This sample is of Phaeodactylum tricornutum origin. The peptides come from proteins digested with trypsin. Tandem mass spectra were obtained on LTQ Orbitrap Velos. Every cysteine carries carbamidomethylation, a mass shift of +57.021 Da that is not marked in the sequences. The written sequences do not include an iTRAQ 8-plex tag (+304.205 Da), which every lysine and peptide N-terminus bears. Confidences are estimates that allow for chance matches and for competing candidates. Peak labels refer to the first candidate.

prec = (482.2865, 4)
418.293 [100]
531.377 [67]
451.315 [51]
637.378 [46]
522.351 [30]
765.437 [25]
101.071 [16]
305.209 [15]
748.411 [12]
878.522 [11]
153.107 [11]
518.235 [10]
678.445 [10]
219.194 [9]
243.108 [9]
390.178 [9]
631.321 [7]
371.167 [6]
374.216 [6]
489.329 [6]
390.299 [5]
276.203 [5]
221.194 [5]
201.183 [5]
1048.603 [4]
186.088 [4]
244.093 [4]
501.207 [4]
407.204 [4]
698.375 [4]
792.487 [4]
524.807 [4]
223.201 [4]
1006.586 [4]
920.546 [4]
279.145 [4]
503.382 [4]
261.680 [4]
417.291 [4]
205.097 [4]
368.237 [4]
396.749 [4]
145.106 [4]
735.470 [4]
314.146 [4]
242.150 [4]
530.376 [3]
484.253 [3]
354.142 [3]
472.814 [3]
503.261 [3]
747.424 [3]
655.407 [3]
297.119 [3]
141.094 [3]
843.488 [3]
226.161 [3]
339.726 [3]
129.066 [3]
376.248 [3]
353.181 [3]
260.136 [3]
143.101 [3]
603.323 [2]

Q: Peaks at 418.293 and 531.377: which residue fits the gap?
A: A difference of 113.084 is observed; it matches leucine or isoleucine (L/I), residue mass 113.084.

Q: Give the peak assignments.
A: {"451.315": "y1 +K", "226.161": "y1^2", "522.351": "y2 +A", "261.680": "y2^2", "637.378": "y3 +D", "765.437": "y4 +Q", "878.522": "y5 +L", "1006.586": "y6 +Q", "698.375": "y10^2", "418.293": "b1 +L", "531.377": "b2 +I", "678.445": "b3 +F", "735.470": "b4 +G", "792.487": "b5 +G", "920.546": "b6 +Q", "1048.603": "b7 +Q", "747.424": "y4-H2O", "748.411": "y4-NH3", "374.216": "y4-H2O^2", "390.299": "a1", "503.382": "a2", "186.088": "int GQ", "205.097": "int FG", "242.150": "int QL", "243.108": "int GGQ", "244.093": "int QD", "314.146": "int GQQ", "371.167": "int GGQQ", "390.178": "int FGGQ", "101.071": "imm Q", "305.209": "intact tag"}

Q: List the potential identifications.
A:
- LIFGGQQLQDAK (prob. 99%)

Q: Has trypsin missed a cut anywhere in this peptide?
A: No missed sites.

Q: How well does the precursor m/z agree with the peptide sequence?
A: Taking 482.2872 as the calculated m/z, the error equals -1.4 ppm.

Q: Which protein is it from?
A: Ubiquitin-like protein (sUbi, B7FW51), residues 87 to 98.

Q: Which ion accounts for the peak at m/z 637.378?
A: m/z 637.378 = y3; the last 3 residues (DAK), charge 1+.